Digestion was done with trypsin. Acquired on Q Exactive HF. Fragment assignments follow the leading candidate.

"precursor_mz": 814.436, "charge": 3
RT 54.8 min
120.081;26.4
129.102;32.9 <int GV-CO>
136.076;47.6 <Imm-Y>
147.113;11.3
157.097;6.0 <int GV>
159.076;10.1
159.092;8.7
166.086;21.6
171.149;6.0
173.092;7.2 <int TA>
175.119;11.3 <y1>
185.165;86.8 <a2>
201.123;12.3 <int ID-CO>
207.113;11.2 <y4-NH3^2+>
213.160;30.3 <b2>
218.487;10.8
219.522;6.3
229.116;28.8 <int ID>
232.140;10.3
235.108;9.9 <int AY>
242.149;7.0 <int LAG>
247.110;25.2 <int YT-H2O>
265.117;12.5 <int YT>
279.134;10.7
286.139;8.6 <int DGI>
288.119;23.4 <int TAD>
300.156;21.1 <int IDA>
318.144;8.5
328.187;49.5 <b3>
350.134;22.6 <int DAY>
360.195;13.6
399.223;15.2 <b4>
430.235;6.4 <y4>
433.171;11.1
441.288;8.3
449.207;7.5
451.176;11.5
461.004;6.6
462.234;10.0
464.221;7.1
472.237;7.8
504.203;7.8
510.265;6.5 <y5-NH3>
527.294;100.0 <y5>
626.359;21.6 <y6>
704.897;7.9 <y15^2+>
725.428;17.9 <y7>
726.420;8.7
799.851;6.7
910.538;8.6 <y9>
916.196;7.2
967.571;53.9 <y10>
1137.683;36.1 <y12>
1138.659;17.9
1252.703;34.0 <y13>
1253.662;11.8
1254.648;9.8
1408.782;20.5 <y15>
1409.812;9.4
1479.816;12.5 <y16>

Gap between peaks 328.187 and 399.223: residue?
Subtraction gives 71.036, which matches the residue mass of alanine (A) (71.037).

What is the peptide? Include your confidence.
VIDAYTADLAGVDGIGGKVVPGPTR
Probability: 0.99
Other candidates: n/a